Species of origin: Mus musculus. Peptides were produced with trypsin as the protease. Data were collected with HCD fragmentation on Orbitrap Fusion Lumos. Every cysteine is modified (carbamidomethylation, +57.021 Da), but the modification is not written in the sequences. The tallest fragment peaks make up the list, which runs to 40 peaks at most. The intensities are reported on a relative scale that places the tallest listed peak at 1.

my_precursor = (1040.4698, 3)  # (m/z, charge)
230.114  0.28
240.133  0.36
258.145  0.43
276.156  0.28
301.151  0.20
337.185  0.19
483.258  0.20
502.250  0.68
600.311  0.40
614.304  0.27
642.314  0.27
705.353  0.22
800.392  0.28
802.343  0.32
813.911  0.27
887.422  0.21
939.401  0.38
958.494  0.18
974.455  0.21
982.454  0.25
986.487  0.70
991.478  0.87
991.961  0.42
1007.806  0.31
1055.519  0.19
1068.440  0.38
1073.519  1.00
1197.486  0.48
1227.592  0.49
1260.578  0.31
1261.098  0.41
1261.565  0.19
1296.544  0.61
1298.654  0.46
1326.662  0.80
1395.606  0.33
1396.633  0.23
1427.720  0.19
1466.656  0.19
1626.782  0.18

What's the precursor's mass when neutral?
The value is 3118.388 Da, the product of (m/z − 1.00728) and 3.

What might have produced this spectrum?
VSAEGEARSVSPGVTQAVVEEHCAS(+79.97)PEEK (very high, 99%)

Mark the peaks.
y2 = 276.156, y4 = 502.250, b3 = 258.145, b8 = 800.392, b9 = 887.422, b10 = 986.487, b11 = 1073.519, b13 = 1227.592, b13^2 = 614.304, b14 = 1326.662, b15 = 1427.720, b17 = 1626.782, b17^2 = 813.911, y6-H3PO4 = 642.314, y7-H3PO4 = 802.343, y8-H3PO4 = 939.401, y9-H3PO4 = 1068.440, y10-H3PO4 = 1197.486, y11-H3PO4 = 1296.544, y12-H3PO4 = 1395.606, y13-H3PO4 = 1466.656, b3-H2O = 240.133, b11-H2O = 1055.519, b15-H2O^2 = 705.353, b25-H3PO4^2 = 1260.578, a10 = 958.494, p-H3PO4^3 = 1007.806, int(TQ) = 230.114, int(TQA) = 301.151, int(PGVTQ) = 483.258

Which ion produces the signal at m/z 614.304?
At m/z 614.304 the ion is b13^2, which denotes the first 13 residues (VSAEGEARSVSPG), charge 2+.

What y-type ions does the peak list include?
y2 and y4.

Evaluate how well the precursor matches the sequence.
Error in ppm: -1.2 (calculated m/z 1040.4711).

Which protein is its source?
Microtubule-associated protein 1B (Map1b, P14873), residues 1283 to 1311.